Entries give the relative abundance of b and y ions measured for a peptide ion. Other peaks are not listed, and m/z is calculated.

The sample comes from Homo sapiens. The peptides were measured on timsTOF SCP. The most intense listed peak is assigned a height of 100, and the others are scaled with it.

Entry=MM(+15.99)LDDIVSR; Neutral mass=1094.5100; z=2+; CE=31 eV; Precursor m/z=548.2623
m/z|Relative|Ion
262.15|3.4|y2
279.08|28.6|b2
361.22|25.2|y3
392.17|11.6|b3
474.30|41.5|y4
507.19|11.9|b4
589.33|48.9|y5
622.22|11.0|b5
704.36|100.0|y6
735.31|5.2|b6
817.44|81.6|y7
834.37|9.2|b7
964.48|12.9|y8
//

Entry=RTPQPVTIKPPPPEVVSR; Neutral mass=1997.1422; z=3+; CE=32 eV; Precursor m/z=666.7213
m/z|Relative|Ion
440.75|100.0|y8^2+
489.27|87.3|y9^2+
511.31|65.8|b9^2+
553.32|6.7|y10^2+
559.84|89.9|b10^2+
679.39|42.3|b6
686.38|32.9|y6
783.44|44.3|y7
880.49|54.3|y8
893.52|48.3|b8
977.54|59.7|y9
1021.62|55.0|b9
//

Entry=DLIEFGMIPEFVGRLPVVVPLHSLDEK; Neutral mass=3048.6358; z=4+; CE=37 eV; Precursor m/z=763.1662
m/z|Relative|Ion
229.12|48.5|b2
342.20|85.6|b3
421.22|77.3|y7^2+
469.75|100.0|y8^2+
471.24|48.5|b4
591.30|27.3|y5
675.33|65.1|b6
728.36|68.9|y6
938.49|32.6|y8
1066.10|46.2|y19^2+
1105.11|62.9|b20^2+
1122.64|50.8|y20^2+
//

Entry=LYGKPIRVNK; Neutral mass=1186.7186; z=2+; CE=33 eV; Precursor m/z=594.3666
m/z|Relative|Ion
277.15|29.1|b2
334.18|86.4|b3
462.27|40.8|b4
516.33|30.6|y4
559.32|34.0|b5
629.41|29.1|y5
672.41|24.3|b6
726.46|64.1|y6
854.56|15.1|y7
911.58|100.0|y8
927.58|28.6|b8
//

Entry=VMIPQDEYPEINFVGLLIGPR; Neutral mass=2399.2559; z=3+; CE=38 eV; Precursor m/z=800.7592
m/z|Relative|Ion
231.12|9.2|b2
272.17|5.1|y2
329.19|45.3|y3
344.20|23.0|b3
412.77|12.1|y8^2+
441.25|8.4|b4
442.28|21.2|y4
486.31|12.7|y9^2+
543.33|8.9|y10^2+
555.36|44.3|y5
569.31|7.7|b5
599.87|1.1|y11^2+
668.45|24.5|y6
684.34|5.5|b6
712.92|20.4|y13^2+
725.47|100.0|y7
794.45|5.8|y14^2+
813.38|17.5|b7
824.54|68.0|y8
971.60|20.5|y9
976.44|29.3|b8
1029.04|26.7|y18^2+
1073.50|5.8|b9
1085.58|10.0|y19^2+
1085.65|19.5|y10
1198.73|7.5|y11
1202.54|8.1|b10
1315.62|4.3|b11
1327.77|8.8|y12
1424.83|5.7|y13
1429.67|3.8|b12
//

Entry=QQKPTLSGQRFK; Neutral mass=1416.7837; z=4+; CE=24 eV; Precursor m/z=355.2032
m/z|Relative|Ion
294.18|17.0|y2
318.18|68.2|y5^2+
361.70|75.5|y6^2+
418.24|88.9|y7^2+
450.28|38.5|y3
468.77|94.8|y8^2+
578.34|34.8|y4
583.32|63.7|b5
635.36|65.9|y5
636.35|64.5|b11^2+
722.39|100.0|y6
835.48|44.4|y7
936.53|50.4|y8
//

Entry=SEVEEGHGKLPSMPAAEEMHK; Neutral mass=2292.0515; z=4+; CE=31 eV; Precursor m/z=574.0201
m/z|Relative|Ion
316.15|19.1|b3
372.67|100.0|y6^2+
445.19|50.0|b4
456.72|75.0|y8^2+
533.76|48.7|b10^2+
544.25|39.5|y4
614.28|70.4|y11^2+
631.26|77.6|b6
673.30|22.4|y5
744.33|40.1|y6
763.38|76.3|y14^2+
768.32|27.6|b7
810.89|70.4|b16^2+
815.37|66.5|y7
860.42|9.2|y16^2+
912.42|55.3|y8
989.46|46.0|y18^2+
1130.50|48.0|y10
1227.55|50.6|y11
//

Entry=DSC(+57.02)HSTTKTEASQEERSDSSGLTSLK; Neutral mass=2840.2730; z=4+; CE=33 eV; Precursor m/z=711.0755
m/z|Relative|Ion
509.72|85.5|b9^2+
688.24|37.2|b6
792.45|68.3|y8
917.38|100.0|b8
962.96|63.4|y18^2+
//

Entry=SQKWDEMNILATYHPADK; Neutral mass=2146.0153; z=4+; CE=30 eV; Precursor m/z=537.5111
m/z|Relative|Ion
333.18|53.3|y3
344.19|56.1|b3
416.20|63.3|y7^2+
430.23|100.0|y4
451.72|45.0|y8^2+
508.26|44.4|y9^2+
510.22|45.6|b8^2+
530.27|28.9|b4
564.81|72.8|y10^2+
567.29|60.5|y5
645.30|55.0|b5
730.35|28.9|y6
774.34|44.4|b6
831.40|36.1|y7
902.42|52.2|y15^2+
902.44|42.2|y8
905.38|31.7|b7
1015.52|28.3|y9
1019.43|27.2|b8
//

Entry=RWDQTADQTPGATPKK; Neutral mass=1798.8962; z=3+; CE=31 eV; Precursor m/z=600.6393
m/z|Relative|Ion
349.71|55.6|y7^2+
372.26|100.0|y3
400.24|32.6|y8^2+
437.20|64.6|b7^2+
458.21|65.2|b3
473.31|24.7|y4
521.78|30.3|y10^2+
551.75|42.1|b9^2+
586.27|41.0|b4
601.37|50.0|y6
687.32|42.1|b5
698.42|71.9|y7
758.36|50.0|b6
799.47|28.1|y8
873.38|46.6|b7
927.53|34.3|y9
1001.44|23.0|b8
1042.55|50.0|y10
1102.49|29.2|b9
//

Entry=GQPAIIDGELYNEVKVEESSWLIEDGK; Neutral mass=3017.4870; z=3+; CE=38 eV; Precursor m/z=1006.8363
m/z|Relative|Ion
354.18|90.1|b4
467.26|34.7|b5
561.29|49.6|y5
580.35|70.9|b6
674.37|26.2|y6
695.37|48.9|b7
696.34|37.6|y12^2+
760.39|24.8|y13^2+
809.92|100.0|y14^2+
860.45|70.9|y7
931.46|45.4|y16^2+
993.00|30.5|b18^2+
994.52|61.7|b10
1162.57|87.3|y20^2+
1163.56|26.2|y10
1220.08|60.3|y21^2+
1276.62|58.2|y22^2+
1333.17|37.6|y23^2+
//

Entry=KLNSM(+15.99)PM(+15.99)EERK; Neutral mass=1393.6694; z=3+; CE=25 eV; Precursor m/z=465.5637
m/z|Relative|Ion
303.21|51.4|y2
354.67|71.3|y5^2+
356.23|51.4|b3
403.20|78.4|y6^2+
432.26|36.2|y3
443.26|48.7|b4
520.23|34.1|y8^2+
561.30|42.2|y4
577.25|43.8|y9^2+
590.30|100.0|b5
624.79|82.7|b10^2+
633.79|55.1|y10^2+
687.35|28.1|b6
708.33|23.8|y5
805.39|47.6|y6
1092.47|11.9|b9
//

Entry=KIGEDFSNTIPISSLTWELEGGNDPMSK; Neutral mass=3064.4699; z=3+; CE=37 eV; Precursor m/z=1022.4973
m/z|Relative|Ion
147.11|7.0|y1
462.24|93.8|y4
577.27|60.4|y5
681.80|91.5|y12^2+
690.35|47.3|b6
691.31|54.2|y6
701.86|35.7|b13^2+
748.33|79.1|y7
788.87|67.4|y14^2+
801.92|51.2|b15^2+
805.35|70.6|y8
852.45|71.3|b16^2+
891.42|34.9|b8
934.39|78.3|y9
980.97|100.0|y18^2+
992.47|23.3|b9
1010.01|79.8|b18^2+
1047.48|61.2|y10
1066.55|89.2|b19^2+
1105.55|28.7|b10
1131.07|65.9|b20^2+
1176.52|28.7|y11
1302.63|52.7|b24^2+
1416.67|61.2|b26^2+
//

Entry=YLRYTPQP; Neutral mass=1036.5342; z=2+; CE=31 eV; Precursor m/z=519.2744
m/z|Relative|Ion
341.18|18.6|y3
433.26|23.0|b3
596.32|12.0|b4
697.37|100.0|b5
761.39|27.8|y6
794.42|13.0|b6
874.48|17.3|y7
922.48|33.9|b7
//